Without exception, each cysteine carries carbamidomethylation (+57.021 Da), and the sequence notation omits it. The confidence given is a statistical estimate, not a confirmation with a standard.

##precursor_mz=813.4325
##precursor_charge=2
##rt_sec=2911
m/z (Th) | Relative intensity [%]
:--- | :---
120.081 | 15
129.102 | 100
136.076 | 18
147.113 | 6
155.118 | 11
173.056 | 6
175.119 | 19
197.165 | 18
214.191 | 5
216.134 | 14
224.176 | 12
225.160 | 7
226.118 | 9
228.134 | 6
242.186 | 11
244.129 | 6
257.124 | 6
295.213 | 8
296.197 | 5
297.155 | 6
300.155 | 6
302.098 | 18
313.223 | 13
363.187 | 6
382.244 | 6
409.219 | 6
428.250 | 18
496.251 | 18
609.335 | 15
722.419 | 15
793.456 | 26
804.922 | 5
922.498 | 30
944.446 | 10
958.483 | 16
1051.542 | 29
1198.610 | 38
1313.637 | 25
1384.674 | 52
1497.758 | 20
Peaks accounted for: 175.119 = y_1 +R; 409.219 = y_3 +YA; 496.251 = y_4 +S; 609.335 = y_5 +L; 722.419 = y_6 +L; 793.456 = y_7 +A; 922.498 = y_8 +E; 1051.542 = y_9 +E; 1198.610 = y_10 +F; 1313.637 = y_11 +D; 1384.674 = y_12 +A; 1497.758 = y_13 +L; 242.186 = b_2 +KL; 313.223 = b_3 +A; 428.250 = b_4 +D; 224.176 = b_2-18; 225.160 = b_2-17; 295.213 = b_3-18; 296.197 = b_3-17; 214.191 = a_2; 804.922 = p-17^2+; 300.155 = LAD internal; 120.081 = F immonium; 136.076 = Y immonium
Best match: KLADFEEALLSYAR
Confidence: 0.99
Mods: none
Monoisotopic mass: 1624.8461 Da
Explained intensity: 63%
Protein: ATP synthase subunit alpha (atpA, B6EHT9)
Species: Aliivibrio salmonicida
Neutral mass: 1624.850 Da

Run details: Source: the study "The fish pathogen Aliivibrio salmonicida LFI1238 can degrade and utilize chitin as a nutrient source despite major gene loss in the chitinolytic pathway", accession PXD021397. Species: Aliivibrio salmonicida LFI1238. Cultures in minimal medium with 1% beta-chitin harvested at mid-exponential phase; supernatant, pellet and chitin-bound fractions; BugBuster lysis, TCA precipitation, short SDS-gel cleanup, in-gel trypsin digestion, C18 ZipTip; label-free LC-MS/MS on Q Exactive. Sample conditions: strain: LFI1238; medium: minimal medium with 1% beta-chitin as sole carbon source; time: mid-exponential phase. Protein cleavage by trypsin. Instrument = Q Exactive; fragmentation = HCD.